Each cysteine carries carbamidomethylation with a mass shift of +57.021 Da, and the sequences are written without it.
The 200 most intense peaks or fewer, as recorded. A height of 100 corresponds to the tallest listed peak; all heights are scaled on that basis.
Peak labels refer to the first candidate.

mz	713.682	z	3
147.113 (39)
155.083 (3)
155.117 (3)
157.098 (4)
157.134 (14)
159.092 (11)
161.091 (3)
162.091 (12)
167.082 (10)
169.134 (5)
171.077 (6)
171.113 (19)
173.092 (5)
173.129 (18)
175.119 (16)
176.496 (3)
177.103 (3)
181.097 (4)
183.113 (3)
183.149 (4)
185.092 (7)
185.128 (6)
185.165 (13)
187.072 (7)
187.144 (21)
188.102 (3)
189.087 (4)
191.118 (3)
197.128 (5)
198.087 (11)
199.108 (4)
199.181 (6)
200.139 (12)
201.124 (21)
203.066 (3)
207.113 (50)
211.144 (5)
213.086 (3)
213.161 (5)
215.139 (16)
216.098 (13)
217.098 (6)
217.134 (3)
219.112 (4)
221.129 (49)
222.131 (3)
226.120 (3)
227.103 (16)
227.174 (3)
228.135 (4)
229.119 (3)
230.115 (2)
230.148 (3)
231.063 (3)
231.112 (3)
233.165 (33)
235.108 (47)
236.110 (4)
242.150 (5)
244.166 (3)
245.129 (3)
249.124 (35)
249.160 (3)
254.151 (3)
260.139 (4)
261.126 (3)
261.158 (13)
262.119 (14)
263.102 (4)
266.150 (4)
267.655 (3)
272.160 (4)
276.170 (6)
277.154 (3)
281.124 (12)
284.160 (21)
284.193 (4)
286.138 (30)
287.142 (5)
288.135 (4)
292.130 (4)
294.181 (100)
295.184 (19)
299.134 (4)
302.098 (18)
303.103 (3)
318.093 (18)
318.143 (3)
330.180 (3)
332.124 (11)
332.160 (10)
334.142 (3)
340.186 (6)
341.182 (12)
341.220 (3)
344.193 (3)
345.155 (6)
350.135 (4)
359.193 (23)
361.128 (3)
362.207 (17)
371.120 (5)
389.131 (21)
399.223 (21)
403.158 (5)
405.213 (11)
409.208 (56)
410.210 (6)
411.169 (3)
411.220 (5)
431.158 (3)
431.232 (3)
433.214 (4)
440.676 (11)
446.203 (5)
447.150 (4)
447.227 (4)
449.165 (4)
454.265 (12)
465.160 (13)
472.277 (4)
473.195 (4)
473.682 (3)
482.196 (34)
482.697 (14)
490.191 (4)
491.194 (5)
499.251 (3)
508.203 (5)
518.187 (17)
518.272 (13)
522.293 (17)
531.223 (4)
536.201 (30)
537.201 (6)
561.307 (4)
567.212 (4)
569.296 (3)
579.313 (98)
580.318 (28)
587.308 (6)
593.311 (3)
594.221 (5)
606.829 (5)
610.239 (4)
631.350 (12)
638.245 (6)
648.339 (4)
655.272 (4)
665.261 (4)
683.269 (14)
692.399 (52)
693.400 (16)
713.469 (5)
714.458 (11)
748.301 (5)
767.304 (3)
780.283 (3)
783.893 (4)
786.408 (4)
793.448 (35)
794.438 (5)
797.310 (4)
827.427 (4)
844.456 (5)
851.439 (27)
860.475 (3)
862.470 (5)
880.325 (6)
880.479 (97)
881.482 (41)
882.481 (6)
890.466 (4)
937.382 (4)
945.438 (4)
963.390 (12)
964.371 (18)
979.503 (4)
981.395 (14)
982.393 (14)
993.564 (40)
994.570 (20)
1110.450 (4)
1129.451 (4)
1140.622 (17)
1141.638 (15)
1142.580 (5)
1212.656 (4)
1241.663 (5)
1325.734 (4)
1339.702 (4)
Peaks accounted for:
y1+ 147.113
y2+ 294.181
y3+ 409.208
y4+ 522.293
y5+ 579.313
y6+ 692.399
y7+ 793.448
y8+ 880.479
y9+ 993.564
y10+ 1140.622
b2+ 235.108
b3+ 350.135
b4+ 465.160
b5+ 536.201
b6+ 683.269
b7+ 797.310
y2-H2O+ 276.170
y2-NH3+ 277.154
y5-H2O+ 561.307
y8-H2O+ 862.470
b2-H2O+ 217.098
b3-H2O+ 332.124
b4-H2O+ 447.150
b5-H2O+ 518.187
b6-H2O+ 665.261
b7-NH3+ 780.283
b9-H2O+ 981.395
b10-NH3+ 1129.451
a2+ 207.113
a5+ 508.203
a6+ 655.272
internal-ST-CO 161.091
internal-ST-H2O 171.077
internal-IG 171.113
internal-IS-CO 173.129
internal-IS-H2O 183.113
internal-DA 187.072
internal-TI-CO 187.144
internal-NT-CO 188.102
internal-ST 189.087
internal-AF-CO 191.118
internal-TI-H2O 197.128
internal-NT-H2O 198.087
internal-IS 201.124
internal-SD 203.066
internal-TI 215.139
internal-NT 216.098
internal-AF 219.112
internal-TF-CO 221.129
internal-ID 229.119
internal-DD 231.063
internal-TF-H2O 231.112
internal-FI-CO 233.165
internal-TF 249.124
internal-TIG-H2O 254.151
internal-FI 261.158
internal-FN 262.119
internal-DF 263.102
internal-TIG 272.160
internal-GID 286.138
internal-DDA 302.098
internal-SDD 318.093
internal-DAF 334.142
internal-STIG 359.193
internal-TFI 362.207
internal-SDDA 389.131
internal-IGID 399.223
internal-DDAF 449.165
internal-TF-CO isotope 222.131
b2+ isotope 236.110
internal-GID isotope 287.142
y2+ isotope 295.184
internal-DDA isotope 303.103
y3+ isotope 410.210
b5+ isotope 537.201
y5+ isotope 580.318
y6+ isotope 693.400
y8+ isotope 881.482
y8+ 2nd isotope 882.481
b9-H2O+ isotope 982.393
y9+ isotope 994.570
Top candidate: FSDDAFNTTFISTIGIDFK
Reliability: 99%
Alternative assignments: none in contention
Bond coverage: 16 of 18 | Source protein: Ras-related protein Rab-10 (RAB10, P61026) | Protein positions: 29-47

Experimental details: Sample: Homo sapiens. The digestion used trypsin. The peptide ions were fragmented by HCD; the mass spectrometer was Q Exactive.